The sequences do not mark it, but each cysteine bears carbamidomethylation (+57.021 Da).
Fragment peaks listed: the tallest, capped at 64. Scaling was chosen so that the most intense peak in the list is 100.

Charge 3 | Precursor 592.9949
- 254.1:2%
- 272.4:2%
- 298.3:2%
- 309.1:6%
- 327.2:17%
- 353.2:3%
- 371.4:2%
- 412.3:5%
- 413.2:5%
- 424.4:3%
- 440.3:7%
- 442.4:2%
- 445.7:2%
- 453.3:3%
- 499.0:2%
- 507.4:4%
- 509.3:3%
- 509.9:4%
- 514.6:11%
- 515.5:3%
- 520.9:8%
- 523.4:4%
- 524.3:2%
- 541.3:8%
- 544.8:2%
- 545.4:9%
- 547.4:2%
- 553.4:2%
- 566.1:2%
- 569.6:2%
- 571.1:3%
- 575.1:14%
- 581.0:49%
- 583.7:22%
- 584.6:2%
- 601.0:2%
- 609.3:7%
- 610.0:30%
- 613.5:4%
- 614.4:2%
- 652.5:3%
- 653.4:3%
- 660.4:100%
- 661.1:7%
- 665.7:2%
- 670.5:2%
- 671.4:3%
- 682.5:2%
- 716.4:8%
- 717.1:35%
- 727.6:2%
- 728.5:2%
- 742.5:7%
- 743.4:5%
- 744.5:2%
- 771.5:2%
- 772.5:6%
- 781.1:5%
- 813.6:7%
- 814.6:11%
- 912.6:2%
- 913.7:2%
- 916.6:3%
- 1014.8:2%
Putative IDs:
* ESQLTEALFAEK[Label:13C(6)15N(2)]PVAK[Label:13C(6)15N(2)], probability 90%
PTMs: a heavy SILAC label on K12 and a heavy SILAC label on K16 | Precursor mass error: -0.6 ppm | Intensity explained: 44% | Bond coverage: 7 of 15 | Taxon: Staphylococcus aureus | Neutral mass: 1775.963 Da
Labelled peaks: y12^2+ 660.4, y13^2+ 717.1, y11^2+ 610.0, b3-H2O 327.2, y10^2+ 545.4, b4-H2O 440.3, y14^2+ 781.1, y9^2+ 509.9, y8^2+ 453.3

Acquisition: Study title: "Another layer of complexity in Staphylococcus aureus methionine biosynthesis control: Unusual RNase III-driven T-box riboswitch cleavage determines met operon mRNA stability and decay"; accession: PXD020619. Sampled organism(s): Staphylococcus aureus subsp. aureus str. Newman. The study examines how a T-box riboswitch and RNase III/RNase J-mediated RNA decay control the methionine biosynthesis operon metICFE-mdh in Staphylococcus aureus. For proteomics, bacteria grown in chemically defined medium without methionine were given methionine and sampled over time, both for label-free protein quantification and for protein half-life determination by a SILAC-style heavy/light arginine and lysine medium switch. For digestion, trypsin was used. Precursor fragmentation: CID. Low-resolution MS/MS; allow 0.5 m/z on fragment masses.